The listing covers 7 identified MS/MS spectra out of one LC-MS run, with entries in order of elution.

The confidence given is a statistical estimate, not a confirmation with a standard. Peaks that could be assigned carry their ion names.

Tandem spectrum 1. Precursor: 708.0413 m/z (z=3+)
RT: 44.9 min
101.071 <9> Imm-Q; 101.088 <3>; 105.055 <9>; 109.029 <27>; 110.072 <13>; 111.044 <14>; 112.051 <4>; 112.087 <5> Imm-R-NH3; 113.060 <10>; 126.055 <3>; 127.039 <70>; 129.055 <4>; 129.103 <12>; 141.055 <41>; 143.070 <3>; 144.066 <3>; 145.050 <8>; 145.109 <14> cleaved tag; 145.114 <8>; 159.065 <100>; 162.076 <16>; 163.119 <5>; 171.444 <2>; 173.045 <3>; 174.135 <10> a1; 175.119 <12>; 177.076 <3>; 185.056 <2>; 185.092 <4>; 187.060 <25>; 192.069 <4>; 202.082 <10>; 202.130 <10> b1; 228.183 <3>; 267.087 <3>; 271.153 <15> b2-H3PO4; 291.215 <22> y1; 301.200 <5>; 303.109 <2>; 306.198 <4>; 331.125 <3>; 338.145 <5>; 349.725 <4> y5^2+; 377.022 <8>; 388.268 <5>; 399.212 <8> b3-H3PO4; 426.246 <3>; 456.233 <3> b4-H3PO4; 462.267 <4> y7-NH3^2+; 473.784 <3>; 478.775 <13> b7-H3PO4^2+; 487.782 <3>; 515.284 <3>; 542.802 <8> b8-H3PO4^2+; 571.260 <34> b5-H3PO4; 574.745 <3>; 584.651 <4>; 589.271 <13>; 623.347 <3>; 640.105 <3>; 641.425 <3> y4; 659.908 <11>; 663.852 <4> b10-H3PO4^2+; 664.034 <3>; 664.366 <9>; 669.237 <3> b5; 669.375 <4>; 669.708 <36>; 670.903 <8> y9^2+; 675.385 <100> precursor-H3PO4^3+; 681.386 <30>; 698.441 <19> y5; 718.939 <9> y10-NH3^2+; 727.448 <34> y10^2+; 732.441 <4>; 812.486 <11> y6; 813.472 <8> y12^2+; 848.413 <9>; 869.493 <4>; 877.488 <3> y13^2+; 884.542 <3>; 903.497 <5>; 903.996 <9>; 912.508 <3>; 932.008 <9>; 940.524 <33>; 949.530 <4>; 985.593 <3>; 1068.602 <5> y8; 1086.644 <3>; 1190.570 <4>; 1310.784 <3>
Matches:
1) [iTRAQ4plex]-GS[Phospho]QGDIK[iTRAQ4plex]QQNGPPRK[iTRAQ4plex]: very strong, 99%
Modifications: an iTRAQ 4-plex tag on the N-terminus, phosphorylation on S2, an iTRAQ 4-plex tag on K7 and an iTRAQ 4-plex tag on K15 | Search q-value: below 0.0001 | Order not fixed by the main ion series: G4-D5, P12-R14

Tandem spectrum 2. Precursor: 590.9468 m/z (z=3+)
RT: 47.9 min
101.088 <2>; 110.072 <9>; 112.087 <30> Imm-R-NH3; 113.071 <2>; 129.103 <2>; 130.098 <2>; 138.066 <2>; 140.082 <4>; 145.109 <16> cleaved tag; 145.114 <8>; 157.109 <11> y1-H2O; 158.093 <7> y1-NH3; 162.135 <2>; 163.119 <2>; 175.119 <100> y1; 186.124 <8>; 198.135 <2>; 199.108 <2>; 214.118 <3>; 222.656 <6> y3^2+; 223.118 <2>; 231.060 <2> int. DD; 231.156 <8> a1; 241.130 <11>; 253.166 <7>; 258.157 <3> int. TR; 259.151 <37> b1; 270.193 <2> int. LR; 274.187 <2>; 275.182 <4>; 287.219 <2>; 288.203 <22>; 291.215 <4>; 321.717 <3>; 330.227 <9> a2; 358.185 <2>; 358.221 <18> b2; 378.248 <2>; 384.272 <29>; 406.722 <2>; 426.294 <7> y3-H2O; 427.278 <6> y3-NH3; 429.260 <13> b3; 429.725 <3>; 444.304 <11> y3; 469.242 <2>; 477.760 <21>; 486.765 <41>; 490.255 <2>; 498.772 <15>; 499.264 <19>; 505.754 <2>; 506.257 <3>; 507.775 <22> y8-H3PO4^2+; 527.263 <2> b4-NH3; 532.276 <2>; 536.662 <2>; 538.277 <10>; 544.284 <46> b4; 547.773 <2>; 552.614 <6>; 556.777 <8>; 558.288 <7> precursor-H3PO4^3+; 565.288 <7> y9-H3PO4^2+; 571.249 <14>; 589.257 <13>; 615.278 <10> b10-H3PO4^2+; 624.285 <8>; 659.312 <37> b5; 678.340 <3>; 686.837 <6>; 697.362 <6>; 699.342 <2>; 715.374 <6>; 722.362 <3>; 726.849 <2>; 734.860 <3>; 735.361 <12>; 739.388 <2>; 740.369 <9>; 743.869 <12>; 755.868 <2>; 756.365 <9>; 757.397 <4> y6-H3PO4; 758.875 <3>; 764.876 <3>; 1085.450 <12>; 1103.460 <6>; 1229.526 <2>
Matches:
1) [iTRAQ4plex]-NVADDTRS[Phospho]EDLRR: strong, 85%
2) [iTRAQ4plex]-NVADDT[Phospho]RSEDLRR: very weak, 15%
Too few site-determining ions to place the modification firmly.
Modifications: an iTRAQ 4-plex tag on the N-terminus and phosphorylation on S8 | Order not fixed by the main ion series: T6-D10, L11-R12

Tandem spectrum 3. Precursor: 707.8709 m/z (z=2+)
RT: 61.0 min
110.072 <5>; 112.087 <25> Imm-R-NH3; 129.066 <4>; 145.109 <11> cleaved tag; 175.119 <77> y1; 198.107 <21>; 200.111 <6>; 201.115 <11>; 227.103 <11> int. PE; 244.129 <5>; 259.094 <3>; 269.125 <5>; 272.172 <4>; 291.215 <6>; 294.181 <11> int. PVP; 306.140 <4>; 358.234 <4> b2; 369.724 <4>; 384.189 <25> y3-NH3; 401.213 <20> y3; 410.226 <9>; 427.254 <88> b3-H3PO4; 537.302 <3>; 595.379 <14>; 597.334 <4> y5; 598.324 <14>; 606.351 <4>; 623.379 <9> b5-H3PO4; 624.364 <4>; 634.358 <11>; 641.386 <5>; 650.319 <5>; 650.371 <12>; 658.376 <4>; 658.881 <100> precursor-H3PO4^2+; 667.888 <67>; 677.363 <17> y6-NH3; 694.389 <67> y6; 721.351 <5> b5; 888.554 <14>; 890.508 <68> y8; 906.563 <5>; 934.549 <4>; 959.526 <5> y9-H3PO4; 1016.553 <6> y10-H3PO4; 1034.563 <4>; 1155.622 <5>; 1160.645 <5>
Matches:
1) [iTRAQ4plex]-RGS[Phospho]PVPPVPER: very strong, 99%
Modifications: an iTRAQ 4-plex tag on the N-terminus and phosphorylation on S3 | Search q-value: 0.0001 | Order not fixed by the main ion series: R1-G2, P4-V5, P7-V8, P9-E10

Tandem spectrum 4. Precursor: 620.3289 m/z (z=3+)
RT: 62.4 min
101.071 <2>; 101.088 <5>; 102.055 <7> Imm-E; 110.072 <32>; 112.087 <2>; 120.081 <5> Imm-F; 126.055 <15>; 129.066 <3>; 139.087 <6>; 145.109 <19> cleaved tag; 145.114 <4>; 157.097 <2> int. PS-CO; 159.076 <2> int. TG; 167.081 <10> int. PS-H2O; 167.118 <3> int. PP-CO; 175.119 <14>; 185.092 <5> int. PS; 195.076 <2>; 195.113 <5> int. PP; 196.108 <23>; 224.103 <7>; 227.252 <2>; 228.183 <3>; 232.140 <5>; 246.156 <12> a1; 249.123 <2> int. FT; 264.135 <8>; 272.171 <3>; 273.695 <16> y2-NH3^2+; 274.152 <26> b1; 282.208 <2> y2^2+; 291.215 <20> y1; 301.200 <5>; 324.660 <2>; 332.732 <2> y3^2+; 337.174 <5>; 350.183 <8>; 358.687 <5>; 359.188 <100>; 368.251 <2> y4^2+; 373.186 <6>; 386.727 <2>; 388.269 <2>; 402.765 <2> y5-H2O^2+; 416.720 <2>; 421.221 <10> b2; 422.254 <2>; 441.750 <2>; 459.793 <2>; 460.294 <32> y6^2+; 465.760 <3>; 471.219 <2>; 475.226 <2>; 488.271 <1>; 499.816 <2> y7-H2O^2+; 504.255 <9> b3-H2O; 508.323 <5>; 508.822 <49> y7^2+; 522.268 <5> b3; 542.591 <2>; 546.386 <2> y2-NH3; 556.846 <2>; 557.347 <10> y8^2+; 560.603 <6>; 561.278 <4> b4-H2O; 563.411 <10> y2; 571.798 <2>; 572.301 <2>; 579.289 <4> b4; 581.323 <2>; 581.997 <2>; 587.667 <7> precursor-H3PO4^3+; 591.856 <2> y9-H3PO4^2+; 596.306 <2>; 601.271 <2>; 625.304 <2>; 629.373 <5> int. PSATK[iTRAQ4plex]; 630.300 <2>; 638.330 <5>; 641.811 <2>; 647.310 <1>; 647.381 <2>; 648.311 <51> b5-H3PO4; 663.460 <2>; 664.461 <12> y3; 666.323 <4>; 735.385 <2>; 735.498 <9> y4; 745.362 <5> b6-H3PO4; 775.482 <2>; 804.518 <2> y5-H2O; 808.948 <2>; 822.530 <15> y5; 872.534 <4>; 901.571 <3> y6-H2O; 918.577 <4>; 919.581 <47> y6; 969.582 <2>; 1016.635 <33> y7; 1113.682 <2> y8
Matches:
1) [iTRAQ4plex]-EFTGS[Phospho]PPPSATK[iTRAQ4plex]K[iTRAQ4plex]: very strong, 99%
Modifications: an iTRAQ 4-plex tag on the N-terminus, phosphorylation on S5, an iTRAQ 4-plex tag on K12 and an iTRAQ 4-plex tag on K13 | Order not fixed by the main ion series: none

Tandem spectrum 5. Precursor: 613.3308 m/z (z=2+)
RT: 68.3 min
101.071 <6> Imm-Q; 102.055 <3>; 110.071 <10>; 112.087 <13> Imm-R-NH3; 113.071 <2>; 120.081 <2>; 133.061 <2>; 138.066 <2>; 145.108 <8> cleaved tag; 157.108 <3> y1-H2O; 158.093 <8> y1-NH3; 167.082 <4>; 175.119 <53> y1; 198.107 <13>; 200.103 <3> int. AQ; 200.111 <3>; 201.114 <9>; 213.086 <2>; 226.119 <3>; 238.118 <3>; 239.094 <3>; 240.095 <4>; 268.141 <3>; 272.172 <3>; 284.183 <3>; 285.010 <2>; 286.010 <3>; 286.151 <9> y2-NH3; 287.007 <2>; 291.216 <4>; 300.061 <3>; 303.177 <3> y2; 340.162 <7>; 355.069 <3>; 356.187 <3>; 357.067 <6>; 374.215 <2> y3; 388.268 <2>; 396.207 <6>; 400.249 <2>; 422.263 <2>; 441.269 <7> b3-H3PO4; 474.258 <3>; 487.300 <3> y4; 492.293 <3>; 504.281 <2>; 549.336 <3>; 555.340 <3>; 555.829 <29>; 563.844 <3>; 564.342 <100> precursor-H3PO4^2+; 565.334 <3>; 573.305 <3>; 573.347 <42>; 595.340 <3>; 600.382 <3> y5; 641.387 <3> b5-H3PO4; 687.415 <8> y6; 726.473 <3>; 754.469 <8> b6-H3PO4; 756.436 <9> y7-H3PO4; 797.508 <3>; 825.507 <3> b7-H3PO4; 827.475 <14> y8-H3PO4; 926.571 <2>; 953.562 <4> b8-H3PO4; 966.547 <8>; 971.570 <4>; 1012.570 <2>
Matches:
1) [iTRAQ4plex]-RAS[Phospho]SLLAQR: very strong, 98%
Modifications: an iTRAQ 4-plex tag on the N-terminus and phosphorylation on S3 | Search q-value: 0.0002 | Order not fixed by the main ion series: R1-S3

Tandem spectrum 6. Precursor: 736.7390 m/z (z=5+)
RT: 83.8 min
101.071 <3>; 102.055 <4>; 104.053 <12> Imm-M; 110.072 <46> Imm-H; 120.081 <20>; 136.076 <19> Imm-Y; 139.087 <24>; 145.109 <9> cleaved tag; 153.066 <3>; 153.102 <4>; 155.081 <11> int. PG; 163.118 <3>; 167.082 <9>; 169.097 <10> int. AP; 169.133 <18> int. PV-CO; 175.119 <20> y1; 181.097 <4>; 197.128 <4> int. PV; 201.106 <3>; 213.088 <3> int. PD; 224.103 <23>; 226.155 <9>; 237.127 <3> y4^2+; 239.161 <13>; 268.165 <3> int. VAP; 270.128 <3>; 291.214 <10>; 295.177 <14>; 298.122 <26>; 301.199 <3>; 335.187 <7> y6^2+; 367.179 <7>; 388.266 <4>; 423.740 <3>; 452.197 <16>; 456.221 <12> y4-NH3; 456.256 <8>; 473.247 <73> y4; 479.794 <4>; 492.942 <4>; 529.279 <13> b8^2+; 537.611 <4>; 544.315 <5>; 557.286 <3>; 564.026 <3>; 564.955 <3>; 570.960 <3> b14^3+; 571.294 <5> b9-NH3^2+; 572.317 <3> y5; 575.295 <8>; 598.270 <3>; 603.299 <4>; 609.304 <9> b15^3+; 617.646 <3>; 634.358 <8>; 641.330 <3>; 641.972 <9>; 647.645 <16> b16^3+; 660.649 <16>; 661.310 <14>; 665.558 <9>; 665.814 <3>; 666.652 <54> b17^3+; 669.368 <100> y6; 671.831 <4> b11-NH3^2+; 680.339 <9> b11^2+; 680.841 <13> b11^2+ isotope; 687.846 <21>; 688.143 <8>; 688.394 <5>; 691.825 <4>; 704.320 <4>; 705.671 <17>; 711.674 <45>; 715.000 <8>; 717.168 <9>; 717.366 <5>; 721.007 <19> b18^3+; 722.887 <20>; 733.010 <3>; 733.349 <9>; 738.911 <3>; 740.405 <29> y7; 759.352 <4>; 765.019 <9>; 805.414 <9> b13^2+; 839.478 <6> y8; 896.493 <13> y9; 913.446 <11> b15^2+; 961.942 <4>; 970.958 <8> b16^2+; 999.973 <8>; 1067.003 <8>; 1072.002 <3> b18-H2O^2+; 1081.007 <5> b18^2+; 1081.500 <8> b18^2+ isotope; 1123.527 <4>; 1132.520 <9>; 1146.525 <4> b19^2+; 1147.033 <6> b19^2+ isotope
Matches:
1) [iTRAQ4plex]-RGGHHRPDTSNLHTDDGYMPMS[Phospho]PGVAPVPSNR: very strong, 98%
Modifications: an iTRAQ 4-plex tag on the N-terminus and phosphorylation on S22 | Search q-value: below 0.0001 | Order not fixed by the main ion series: R1-D8, T9-N11, L12-H13, P20-P23, P29-N31

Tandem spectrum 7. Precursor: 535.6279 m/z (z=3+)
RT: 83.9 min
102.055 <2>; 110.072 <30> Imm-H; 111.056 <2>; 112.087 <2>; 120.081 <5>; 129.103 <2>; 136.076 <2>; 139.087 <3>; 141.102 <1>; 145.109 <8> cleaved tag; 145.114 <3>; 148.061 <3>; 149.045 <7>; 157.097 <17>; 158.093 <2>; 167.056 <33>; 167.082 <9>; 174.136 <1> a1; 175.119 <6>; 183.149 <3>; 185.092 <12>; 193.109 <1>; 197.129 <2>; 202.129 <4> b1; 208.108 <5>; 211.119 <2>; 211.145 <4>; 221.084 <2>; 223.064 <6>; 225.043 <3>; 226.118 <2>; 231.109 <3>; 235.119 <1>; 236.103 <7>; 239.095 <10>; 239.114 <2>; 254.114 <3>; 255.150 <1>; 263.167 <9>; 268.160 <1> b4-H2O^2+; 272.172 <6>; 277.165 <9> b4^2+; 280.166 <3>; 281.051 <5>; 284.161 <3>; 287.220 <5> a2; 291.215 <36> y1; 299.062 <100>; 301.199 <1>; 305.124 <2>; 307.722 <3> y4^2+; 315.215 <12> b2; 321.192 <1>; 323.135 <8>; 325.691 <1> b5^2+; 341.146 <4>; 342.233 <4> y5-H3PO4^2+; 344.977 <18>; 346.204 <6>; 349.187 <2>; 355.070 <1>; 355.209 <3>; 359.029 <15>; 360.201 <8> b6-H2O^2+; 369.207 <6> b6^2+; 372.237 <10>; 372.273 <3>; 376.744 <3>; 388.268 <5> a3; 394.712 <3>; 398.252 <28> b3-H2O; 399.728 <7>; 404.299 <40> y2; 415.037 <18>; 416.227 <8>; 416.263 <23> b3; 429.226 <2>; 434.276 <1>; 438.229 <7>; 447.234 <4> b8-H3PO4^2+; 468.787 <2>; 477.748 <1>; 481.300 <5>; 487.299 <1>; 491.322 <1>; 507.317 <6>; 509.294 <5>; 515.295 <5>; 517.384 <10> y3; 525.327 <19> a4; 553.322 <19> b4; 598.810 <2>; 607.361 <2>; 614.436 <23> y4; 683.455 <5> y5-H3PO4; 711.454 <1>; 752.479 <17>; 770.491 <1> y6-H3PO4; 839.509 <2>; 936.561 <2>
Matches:
1) [iTRAQ4plex]-GLTHPSSS[Phospho]PLLK[iTRAQ4plex]: strong, 90%
Modifications: an iTRAQ 4-plex tag on the N-terminus, phosphorylation on S8 and an iTRAQ 4-plex tag on K12 | Order not fixed by the main ion series: S7-S8

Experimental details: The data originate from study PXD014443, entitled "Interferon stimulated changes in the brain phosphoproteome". Organism of origin: Mus musculus. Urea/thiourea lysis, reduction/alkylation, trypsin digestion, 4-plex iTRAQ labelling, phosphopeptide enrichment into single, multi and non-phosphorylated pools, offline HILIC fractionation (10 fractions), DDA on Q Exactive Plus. Experimental condition: material: primary astrocytes; extract: singly phosphorylated peptides; fraction: 2. Proteolysis: trypsin.